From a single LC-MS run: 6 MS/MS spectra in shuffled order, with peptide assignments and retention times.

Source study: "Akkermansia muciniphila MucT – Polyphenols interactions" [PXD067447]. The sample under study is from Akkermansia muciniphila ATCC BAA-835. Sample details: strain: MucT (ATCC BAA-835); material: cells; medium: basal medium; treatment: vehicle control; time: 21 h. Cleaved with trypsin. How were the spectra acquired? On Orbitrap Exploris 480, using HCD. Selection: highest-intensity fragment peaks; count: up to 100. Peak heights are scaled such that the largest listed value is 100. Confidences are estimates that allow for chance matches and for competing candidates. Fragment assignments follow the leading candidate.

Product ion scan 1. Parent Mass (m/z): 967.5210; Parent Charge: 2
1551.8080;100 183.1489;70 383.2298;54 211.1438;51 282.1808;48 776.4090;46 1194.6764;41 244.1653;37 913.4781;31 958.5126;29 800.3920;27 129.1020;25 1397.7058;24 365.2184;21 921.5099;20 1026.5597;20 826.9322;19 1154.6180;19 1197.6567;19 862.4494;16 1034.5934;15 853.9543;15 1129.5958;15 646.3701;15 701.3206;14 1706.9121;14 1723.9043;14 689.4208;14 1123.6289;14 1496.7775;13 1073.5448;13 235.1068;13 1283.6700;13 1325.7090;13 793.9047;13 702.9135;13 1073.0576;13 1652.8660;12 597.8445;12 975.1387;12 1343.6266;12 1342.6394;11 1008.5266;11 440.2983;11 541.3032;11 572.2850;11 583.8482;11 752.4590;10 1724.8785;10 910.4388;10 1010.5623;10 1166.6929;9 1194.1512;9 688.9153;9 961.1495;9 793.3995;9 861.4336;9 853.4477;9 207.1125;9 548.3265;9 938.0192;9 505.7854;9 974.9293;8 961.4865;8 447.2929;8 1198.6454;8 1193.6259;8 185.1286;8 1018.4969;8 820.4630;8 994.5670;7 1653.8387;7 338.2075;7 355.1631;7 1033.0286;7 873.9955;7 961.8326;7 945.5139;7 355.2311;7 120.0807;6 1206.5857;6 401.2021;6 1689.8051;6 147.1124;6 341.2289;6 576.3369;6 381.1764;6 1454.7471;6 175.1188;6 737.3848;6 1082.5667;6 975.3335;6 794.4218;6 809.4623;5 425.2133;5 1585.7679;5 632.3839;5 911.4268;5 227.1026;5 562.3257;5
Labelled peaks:
- y1-H2O, 129.1020
- y1, 147.1124
- a2, 183.1489
- b2, 211.1438
- int PE, 227.1026
- b3, 282.1808
- int PEQ, 355.1631
- b4-H2O, 365.2184
- b4, 383.2298
- y4, 447.2929
- y5, 576.3369
- y6, 689.4208
- b7, 737.3848
- y13²⁺, 776.4090
- y7, 820.4630
- y14²⁺, 826.9322
- y15-H2O²⁺, 853.4477
- y15-H2O²⁺ 13C, 853.9543
- y15²⁺, 862.4494
- y8, 921.5099
- precursor-H2O²⁺, 958.5126
- y9, 1034.5934
- y10, 1197.6567
- y11, 1325.7090
- y12, 1454.7471
- y13, 1551.8080
- y14, 1652.8660
- y15, 1723.9043
Plausible peptides:
- PIATPEQYITMLETAKK - 99%
Probable second peptide in the scan: IARVPSKEEIAPIVNEQLIVEFYSR (3+, m/z 967.53): y1 175.1188, b2 185.1286, b3 341.2289, y3 425.2133, b4 440.2983, y4 572.2850, y6 800.3920, y7 913.4781, b9 1010.5623, y8 1026.5597, y9 1154.6180, y10 1283.6700, y11 1397.7058, y12 1496.7775, y14 1706.9121
tR = 39.9 min

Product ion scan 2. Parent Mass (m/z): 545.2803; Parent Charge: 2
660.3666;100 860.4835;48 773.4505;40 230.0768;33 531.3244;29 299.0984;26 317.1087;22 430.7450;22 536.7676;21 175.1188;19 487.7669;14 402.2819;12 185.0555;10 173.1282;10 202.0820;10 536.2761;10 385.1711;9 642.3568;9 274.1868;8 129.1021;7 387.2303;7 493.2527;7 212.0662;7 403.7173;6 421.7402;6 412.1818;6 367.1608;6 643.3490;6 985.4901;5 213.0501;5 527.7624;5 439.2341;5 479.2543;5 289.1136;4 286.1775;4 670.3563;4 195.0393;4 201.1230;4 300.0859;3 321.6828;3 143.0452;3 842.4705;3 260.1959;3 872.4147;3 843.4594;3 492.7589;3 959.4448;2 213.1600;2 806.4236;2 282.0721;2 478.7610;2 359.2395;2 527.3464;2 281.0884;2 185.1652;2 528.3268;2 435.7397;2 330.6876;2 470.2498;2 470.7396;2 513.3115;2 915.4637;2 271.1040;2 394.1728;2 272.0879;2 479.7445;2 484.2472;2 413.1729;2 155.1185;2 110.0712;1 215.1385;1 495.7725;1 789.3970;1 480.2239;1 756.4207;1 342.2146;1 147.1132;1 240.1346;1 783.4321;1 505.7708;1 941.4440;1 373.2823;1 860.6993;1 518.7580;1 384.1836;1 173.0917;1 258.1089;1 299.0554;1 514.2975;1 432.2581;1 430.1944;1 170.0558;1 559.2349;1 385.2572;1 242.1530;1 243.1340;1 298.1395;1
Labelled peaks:
- b2, 173.0917
- y1, 175.1188
- int AAD, 258.1089
- y2, 274.1868
- y6-H2O²⁺, 321.6828
- y6²⁺, 330.6876
- b5-H2O, 412.1818
- b5, 430.1944
- y4, 432.2581
- precursor-H2O²⁺, 536.2761
- precursor-NH3²⁺, 536.7676
- y6-H2O, 642.3568
- y6, 660.3666
Plausible peptides:
- TAADAIDSAVR - 90%
tR = 11.2 min

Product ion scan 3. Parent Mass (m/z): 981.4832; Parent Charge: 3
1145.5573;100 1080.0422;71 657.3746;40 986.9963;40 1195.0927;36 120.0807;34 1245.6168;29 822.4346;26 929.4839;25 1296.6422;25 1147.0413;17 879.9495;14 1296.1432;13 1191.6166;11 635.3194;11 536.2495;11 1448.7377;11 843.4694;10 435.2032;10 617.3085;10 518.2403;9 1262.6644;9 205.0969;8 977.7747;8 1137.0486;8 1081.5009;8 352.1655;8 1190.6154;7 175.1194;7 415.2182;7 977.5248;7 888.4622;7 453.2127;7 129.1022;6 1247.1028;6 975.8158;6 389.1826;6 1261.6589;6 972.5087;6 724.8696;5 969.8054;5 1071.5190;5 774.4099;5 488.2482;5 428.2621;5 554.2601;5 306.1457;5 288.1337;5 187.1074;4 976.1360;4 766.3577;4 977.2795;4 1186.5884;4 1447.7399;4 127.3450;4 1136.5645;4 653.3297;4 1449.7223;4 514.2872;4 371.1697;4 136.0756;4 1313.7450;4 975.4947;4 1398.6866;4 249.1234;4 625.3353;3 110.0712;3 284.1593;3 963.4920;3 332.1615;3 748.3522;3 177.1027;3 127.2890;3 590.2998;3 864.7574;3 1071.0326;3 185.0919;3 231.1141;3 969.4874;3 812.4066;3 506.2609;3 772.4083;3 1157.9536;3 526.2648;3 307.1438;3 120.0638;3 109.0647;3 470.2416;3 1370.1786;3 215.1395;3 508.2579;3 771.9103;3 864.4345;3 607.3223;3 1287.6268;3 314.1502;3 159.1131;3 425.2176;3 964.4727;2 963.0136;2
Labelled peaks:
- immonium F, 120.0807
- y1, 175.1194
- a2, 177.1027
- b2, 205.0969
- int VM, 231.1141
- int FT, 249.1234
- int GFT-H2O, 288.1337
- int GFT, 306.1457
- int TVM, 332.1615
- b3, 352.1655
- a4, 425.2176
- b4-H2O, 435.2032
- b4, 453.2127
- int TVMW, 518.2403
- a5, 526.2648
- b5-H2O, 536.2495
- b5, 554.2601
- a6, 625.3353
- b6-H2O, 635.3194
- b6, 653.3297
- y12²⁺, 657.3746
- b7-H2O, 766.3577
- y14²⁺, 771.9103
- y14²⁺ 13C, 772.4083
- y15²⁺, 822.4346
- y9, 843.4694
- y16²⁺, 879.9495
- y17²⁺, 929.4839
- y18²⁺, 986.9963
- y19-H2O²⁺, 1071.0326
- y19-NH3²⁺, 1071.5190
- y19²⁺, 1080.0422
- y20-NH3²⁺, 1137.0486
- y20²⁺, 1145.5573
- y21-NH3²⁺, 1186.5884
- y21²⁺, 1195.0927
- y22²⁺, 1245.6168
- y23-NH3²⁺, 1287.6268
- y23²⁺, 1296.1432
- y23²⁺ 13C, 1296.6422
- y12, 1313.7450
Plausible peptides:
- FGFTTVMWDVDTNDWRKPGSSVVAAR - 99%
Probable second peptide in the scan: SVLDVWAGETEKFAPGVR (2+, m/z 981.01): b2 187.1074, b4 415.2182, y4 428.2621, b5 514.2872, y11 1190.6154, y12 1261.6589, y13 1447.7399
tR = 39.4 min

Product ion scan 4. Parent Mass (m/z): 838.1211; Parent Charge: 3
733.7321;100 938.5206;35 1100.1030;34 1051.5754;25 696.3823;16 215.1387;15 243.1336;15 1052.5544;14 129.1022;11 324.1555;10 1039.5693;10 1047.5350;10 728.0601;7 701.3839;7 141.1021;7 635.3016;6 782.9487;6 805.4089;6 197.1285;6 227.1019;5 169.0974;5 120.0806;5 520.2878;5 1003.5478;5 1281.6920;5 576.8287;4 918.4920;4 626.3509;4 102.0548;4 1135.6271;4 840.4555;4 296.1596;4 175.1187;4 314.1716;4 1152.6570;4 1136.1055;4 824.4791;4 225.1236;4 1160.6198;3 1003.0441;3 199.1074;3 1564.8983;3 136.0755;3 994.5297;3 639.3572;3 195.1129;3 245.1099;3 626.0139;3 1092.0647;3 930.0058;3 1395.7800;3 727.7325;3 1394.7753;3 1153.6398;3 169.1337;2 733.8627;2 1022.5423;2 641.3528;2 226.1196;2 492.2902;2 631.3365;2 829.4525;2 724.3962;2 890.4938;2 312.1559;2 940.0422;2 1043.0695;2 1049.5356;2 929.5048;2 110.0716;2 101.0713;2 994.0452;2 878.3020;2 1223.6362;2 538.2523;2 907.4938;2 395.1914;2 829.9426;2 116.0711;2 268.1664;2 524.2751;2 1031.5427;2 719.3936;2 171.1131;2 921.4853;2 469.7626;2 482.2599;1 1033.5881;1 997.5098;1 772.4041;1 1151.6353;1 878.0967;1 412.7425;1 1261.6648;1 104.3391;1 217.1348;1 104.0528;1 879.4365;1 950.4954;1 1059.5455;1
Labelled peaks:
- a1, 102.0548
- immonium F, 120.0806
- int AP-CO, 141.1021
- int AP, 169.0974
- int PV-CO, 169.1337
- int GL, 171.1131
- y1, 175.1187
- int PP, 195.1129
- int PV, 197.1285
- int PE-CO, 199.1074
- a2, 215.1387
- b2-H2O, 225.1236
- int PE, 227.1019
- b2, 243.1336
- b3-H2O, 296.1596
- int PVD, 312.1559
- b3, 314.1716
- int PPE, 324.1555
- int APPE, 395.1914
- y7²⁺, 412.7425
- y8²⁺, 469.7626
- int PVDGL, 482.2599
- y4, 492.2902
- y9²⁺, 520.2878
- int PEPVD, 538.2523
- y10²⁺, 576.8287
- int PPEPVD, 635.3016
- y5, 639.3572
- y11²⁺, 641.3528
- y6, 696.3823
- y20³⁺, 733.7321
- y14²⁺, 782.9487
- y7, 824.4791
- y15²⁺, 840.4555
- y8-NH3, 921.4853
- y17-H2O²⁺, 929.5048
- y17-NH3²⁺, 930.0058
- y8, 938.5206
- y18-H2O²⁺, 994.0452
- y18-NH3²⁺, 994.5297
- y18²⁺, 1003.0441
- y18²⁺ 13C, 1003.5478
- y9-NH3, 1022.5423
- y9, 1039.5693
- y19-NH3²⁺, 1043.0695
- y19²⁺, 1051.5754
- y20²⁺, 1100.1030
- y21²⁺, 1135.6271
- y10, 1152.6570
- b22-H2O²⁺, 1160.6198
- y11, 1281.6920
- y12, 1394.7753
- y12 13C, 1395.7800
- y14, 1564.8983
Plausible peptides:
- ELAPPEPVDGLLEITNKGFGFLR - 99%
tR = 51.8 min

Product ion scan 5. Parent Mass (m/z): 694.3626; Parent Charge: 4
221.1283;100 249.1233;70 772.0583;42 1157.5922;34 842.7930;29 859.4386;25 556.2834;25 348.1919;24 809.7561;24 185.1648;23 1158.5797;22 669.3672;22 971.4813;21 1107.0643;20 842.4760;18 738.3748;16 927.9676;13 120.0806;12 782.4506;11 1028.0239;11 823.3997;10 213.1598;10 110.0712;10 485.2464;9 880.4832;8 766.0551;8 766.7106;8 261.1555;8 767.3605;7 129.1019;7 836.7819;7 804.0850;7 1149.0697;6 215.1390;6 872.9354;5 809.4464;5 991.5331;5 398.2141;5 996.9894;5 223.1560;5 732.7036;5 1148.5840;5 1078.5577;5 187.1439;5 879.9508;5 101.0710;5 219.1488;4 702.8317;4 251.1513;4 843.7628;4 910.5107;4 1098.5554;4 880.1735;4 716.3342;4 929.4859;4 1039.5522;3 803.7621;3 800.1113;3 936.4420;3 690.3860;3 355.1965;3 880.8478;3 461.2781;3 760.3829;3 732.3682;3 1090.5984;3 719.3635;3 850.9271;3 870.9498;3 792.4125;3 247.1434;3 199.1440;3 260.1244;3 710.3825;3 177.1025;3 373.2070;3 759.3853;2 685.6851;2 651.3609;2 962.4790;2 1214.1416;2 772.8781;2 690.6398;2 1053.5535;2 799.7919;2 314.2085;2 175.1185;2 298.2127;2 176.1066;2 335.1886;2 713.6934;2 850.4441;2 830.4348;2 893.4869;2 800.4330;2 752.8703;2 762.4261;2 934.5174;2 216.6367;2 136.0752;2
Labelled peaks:
- immonium Q, 101.0710
- immonium H, 110.0712
- immonium F, 120.0806
- y1-H2O, 129.1019
- immonium Y, 136.0752
- int VI-CO, 185.1648
- int IT-CO, 187.1439
- int VI, 213.1598
- int IT, 215.1390
- int FV-CO, 219.1488
- a2, 221.1283
- int FV, 247.1434
- b2, 249.1233
- int TGT, 260.1244
- y3, 261.1555
- int LIA, 298.2127
- int VIT, 314.2085
- y7²⁺, 335.1886
- b3, 348.1919
- int ITGT, 373.2070
- y4, 398.2141
- b4, 461.2781
- y5, 485.2464
- y6, 556.2834
- y7-H2O, 651.3609
- y7, 669.3672
- y18³⁺, 685.6851
- y19³⁺, 719.3635
- y20³⁺, 738.3748
- y21³⁺, 772.0583
- y8, 782.4506
- y22³⁺, 809.7561
- y15-NH3²⁺, 850.9271
- y15²⁺, 859.4386
- y9-NH3, 893.4869
- y9, 910.5107
- y16²⁺, 927.9676
- y17-H2O²⁺, 962.4790
- y17²⁺, 971.4813
- b17²⁺, 996.9894
- y18²⁺, 1028.0239
- y10, 1039.5522
- y19²⁺, 1078.5577
- y20-NH3²⁺, 1098.5554
- y20²⁺, 1107.0643
- y21-H2O²⁺, 1148.5840
- y21-NH3²⁺, 1149.0697
- y21²⁺, 1157.5922
Plausible peptides:
- TFVITGTLSHPRDYFEQLIASHGGK - 99%
tR = 37.1 min

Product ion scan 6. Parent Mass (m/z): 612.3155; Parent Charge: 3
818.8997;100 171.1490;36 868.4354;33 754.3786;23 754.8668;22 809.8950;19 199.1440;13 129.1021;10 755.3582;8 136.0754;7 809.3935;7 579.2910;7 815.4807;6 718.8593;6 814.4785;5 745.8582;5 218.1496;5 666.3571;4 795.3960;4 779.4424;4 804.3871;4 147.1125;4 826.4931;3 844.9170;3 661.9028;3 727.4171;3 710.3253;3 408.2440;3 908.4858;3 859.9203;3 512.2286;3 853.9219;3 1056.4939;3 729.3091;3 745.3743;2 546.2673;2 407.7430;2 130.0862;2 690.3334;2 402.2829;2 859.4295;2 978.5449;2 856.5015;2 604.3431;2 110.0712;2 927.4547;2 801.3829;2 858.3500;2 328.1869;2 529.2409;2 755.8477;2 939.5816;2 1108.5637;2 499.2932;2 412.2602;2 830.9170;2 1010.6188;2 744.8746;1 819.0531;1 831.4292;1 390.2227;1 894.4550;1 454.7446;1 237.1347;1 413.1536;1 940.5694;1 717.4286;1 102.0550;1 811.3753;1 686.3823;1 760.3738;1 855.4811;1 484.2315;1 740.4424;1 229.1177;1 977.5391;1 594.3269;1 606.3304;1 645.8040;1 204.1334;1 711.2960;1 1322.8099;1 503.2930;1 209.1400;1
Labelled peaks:
- immonium E, 102.0550
- y1-H2O, 129.1021
- y1-NH3, 130.0862
- immonium Y, 136.0754
- y1, 147.1125
- a2, 171.1490
- b2, 199.1440
- y2, 218.1496
- int VE, 229.1177
- b3, 328.1869
- y6²⁺, 390.2227
- y7²⁺, 454.7446
- y4, 503.2930
- y9-NH3²⁺, 546.2673
- y15³⁺, 579.2910
- y5, 666.3571
- y12²⁺, 718.8593
- b13²⁺, 744.8746
- y13-H2O²⁺, 745.3743
- y13-NH3²⁺, 745.8582
- y13²⁺, 754.3786
- y6, 779.4424
- b14²⁺, 809.3935
- y14-H2O²⁺, 809.8950
- y14²⁺, 818.8997
- b15²⁺, 844.9170
- y15-H2O²⁺, 859.4295
- y15-NH3²⁺, 859.9203
- y15²⁺, 868.4354
- y7, 908.4858
- b9, 927.4547
- b10, 1056.4939
- y9, 1108.5637
Plausible peptides:
- VVEAGRDAEELYREAK - 99%
Probable second peptide in the scan: LKQAVDTVYPLSDVRK (3+, m/z 611.35): y3 402.2829, y5 604.3431, y6 717.4286, y7 814.4785, y8 977.5391
tR = 21.5 min